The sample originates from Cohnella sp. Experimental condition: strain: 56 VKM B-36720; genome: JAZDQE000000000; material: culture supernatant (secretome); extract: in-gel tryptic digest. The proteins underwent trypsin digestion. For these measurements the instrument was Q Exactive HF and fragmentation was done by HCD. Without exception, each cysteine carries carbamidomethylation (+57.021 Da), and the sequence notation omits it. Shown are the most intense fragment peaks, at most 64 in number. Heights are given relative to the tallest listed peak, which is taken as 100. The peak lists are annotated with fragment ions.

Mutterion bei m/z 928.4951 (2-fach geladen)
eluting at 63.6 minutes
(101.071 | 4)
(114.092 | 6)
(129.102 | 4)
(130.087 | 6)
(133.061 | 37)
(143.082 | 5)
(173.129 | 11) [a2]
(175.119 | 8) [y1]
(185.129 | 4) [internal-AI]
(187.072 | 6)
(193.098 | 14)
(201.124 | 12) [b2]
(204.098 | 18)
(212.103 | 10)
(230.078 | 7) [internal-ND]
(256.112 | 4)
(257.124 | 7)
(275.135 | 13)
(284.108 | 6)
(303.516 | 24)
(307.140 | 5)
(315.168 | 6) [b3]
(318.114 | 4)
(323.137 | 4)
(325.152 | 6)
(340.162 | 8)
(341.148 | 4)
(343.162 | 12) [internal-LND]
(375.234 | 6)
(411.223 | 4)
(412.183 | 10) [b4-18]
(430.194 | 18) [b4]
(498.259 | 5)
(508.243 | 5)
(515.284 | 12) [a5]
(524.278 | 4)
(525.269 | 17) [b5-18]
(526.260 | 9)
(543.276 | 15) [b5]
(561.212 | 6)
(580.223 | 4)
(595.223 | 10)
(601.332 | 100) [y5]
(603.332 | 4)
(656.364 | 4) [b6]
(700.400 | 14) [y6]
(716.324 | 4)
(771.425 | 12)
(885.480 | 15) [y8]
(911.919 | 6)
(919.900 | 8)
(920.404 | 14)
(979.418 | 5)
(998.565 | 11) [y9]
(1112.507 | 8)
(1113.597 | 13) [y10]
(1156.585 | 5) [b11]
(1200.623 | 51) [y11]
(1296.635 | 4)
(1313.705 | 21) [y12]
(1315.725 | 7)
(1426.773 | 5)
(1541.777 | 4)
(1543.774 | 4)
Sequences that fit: {"SLNDLISDLNAVP(ox)EAIR": 0.45}
Precursor neutral mass: 1854.976 Da